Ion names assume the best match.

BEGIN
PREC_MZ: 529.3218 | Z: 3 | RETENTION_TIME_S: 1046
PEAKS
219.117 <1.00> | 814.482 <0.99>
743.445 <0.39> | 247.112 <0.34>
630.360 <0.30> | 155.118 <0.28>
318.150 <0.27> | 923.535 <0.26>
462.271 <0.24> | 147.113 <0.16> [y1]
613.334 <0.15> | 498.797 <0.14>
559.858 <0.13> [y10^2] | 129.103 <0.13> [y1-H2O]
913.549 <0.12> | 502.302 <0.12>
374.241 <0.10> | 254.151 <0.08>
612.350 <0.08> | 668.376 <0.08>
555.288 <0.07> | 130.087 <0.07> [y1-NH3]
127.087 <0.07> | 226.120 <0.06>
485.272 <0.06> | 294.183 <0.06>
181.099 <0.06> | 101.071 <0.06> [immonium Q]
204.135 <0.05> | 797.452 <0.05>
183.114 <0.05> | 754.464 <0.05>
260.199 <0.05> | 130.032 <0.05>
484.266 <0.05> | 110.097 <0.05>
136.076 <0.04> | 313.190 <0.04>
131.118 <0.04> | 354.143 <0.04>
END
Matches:
1. EPLQPRPPVKPLSK | about even
Observed mass: 1584.944 Da

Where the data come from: Species: Saccharomyces cerevisiae. Recorded for this sample: material: mitochondria; genotype: fmp40 deletion; method: Orbitrap Exploris 480, DDA positive mode. Digestion protease: trypsin. Fragmentation technique: HCD.